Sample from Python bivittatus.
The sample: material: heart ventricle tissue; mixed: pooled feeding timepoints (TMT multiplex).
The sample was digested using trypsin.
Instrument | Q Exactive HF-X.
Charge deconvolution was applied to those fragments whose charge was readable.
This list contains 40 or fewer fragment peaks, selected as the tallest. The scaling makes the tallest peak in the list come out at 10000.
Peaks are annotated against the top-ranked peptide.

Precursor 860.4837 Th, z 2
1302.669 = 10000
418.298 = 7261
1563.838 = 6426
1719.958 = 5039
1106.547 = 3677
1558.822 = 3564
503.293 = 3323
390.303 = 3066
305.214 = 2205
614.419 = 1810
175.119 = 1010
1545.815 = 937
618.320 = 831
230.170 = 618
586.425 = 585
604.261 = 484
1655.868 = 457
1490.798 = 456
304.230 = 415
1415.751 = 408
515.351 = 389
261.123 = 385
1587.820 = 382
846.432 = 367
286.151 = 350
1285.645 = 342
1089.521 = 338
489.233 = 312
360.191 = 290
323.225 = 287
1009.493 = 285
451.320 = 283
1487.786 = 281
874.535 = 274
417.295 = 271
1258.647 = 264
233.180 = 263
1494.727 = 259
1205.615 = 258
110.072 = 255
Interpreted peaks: 175.119 -> y1, 503.293 -> y4, 618.320 -> y5, 846.432 -> y7, 1009.493 -> y8, 1106.547 -> y9, 1205.615 -> y10, 1302.669 -> y11, 418.298 -> b1, 515.351 -> b2, 614.419 -> b3, 874.535 -> b5, 286.151 -> y2-NH3, 1089.521 -> y9-NH3, 1285.645 -> y11-NH3, 390.303 -> a1, 586.425 -> a3, 1719.958 -> precursor, 261.123 -> int PY, 360.191 -> int VPY, 489.233 -> int PYVE, 604.261 -> int PYVED, 305.214 -> intact tag
Candidates: {"[TMTpro]-LPVPYVEDTVQR": 0.99}
Modifications: a TMTpro tag on the N-terminus | Theoretical neutral mass: 1718.9528 Da | Precursor mass error: +0.0 ppm | Explained intensity: 73% | Source protein: Carnitine O-palmitoyltransferase 1, muscle isoform (CPT1B, A0A9F2REA5) | Neutral mass: 1718.953 Da | Residues whose order the peaks leave open: V6-E7, T9-Q11